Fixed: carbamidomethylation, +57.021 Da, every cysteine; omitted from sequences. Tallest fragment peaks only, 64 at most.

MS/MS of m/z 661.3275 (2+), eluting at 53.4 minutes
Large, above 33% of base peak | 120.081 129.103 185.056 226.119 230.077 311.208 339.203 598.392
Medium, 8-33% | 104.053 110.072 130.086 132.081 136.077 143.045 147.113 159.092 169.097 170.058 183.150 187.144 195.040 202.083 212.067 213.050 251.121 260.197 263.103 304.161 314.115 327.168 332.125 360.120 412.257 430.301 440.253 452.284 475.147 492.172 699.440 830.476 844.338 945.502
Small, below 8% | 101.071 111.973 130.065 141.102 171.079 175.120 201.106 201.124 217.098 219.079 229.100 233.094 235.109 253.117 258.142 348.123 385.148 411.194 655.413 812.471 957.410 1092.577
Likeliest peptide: DNFDMTPAGIIK
Reliability: confident
Mods: none
Elemental formula: C58H92N14O19S
Calculated mass: 1320.6384 Da
Cleavages seen: 8 of 11
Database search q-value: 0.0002
Source protein: S-adenosylmethionine synthase (metK, S6A5A6)
Position in protein: 387-398
Observed mass: 1320.640 Da
Stretches of unproven order: D1-N2, P7-A8, G9-I10
Annotated peaks: 147.113 -> y1; 260.197 -> y2; 430.301 -> y4; 598.392 -> y6; 699.440 -> y7; 830.476 -> y8; 945.502 -> y9; 1092.577 -> y10; 230.077 -> b2; 492.172 -> b4; 129.103 -> y1-H2O; 130.086 -> y1-NH3; 812.471 -> y8-H2O; 212.067 -> b2-H2O; 213.050 -> b2-NH3; 360.120 -> b3-NH3; 475.147 -> b4-NH3; 202.083 -> a2; 141.102 -> int PA-CO; 169.097 -> int PA; 226.119 -> int PAG; 233.094 -> int MT; 235.109 -> int FD-CO; 263.103 -> int FD; 327.168 -> int TPAG; 339.203 -> int PAGI; 348.123 -> int DMT; 452.284 -> int PAGII; 104.053 -> Imm-M; 120.081 -> Imm-F

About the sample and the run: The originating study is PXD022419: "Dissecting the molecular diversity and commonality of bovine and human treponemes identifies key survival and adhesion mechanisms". Conditions of this sample: organism: Treponema pedis; material: cell pellet. Proteins were cut into peptides with trypsin. Mass spectrometer: Q Exactive.